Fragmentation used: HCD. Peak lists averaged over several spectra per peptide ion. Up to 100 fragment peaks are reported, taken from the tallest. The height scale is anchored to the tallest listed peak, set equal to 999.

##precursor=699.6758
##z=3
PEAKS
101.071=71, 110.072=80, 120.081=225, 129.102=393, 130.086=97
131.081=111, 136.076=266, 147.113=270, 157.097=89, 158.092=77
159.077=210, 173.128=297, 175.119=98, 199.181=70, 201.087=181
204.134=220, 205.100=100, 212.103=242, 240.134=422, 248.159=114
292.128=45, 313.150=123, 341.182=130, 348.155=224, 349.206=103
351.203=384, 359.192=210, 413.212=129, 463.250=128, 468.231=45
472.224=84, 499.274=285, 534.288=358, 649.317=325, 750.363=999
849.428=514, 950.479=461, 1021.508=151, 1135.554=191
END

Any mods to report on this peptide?
No, none to report.

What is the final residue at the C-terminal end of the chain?
That is lysine (K).

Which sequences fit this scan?
1. GTVTMATGATANATVTDANTTK (prob. 99%)

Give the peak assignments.
129.102 = y1-H2O; 130.086 = y1-NH3; 131.081 = a2; 147.113 = y1; 159.077 = b2; 240.134 = b3-H2O; 248.159 = y2; 341.182 = b4-H2O; 349.206 = y3; 359.192 = b4; 463.250 = y4; 472.224 = b5-H2O; 534.288 = y5; 649.317 = y6; 750.363 = y7; 849.428 = y8; 950.479 = y9; 1021.508 = y10; 1135.554 = y11

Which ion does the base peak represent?
mz=750.363; ion=y7; description=the last 7 residues (TDANTTK), charge 1+

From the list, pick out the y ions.
y1, y2, y3, y4, y5, y6, y7, y8, y9, y10 and y11.

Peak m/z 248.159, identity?
The peak at m/z 248.159 is assigned to y2, which represents the last 2 residues (TK), charge 1+.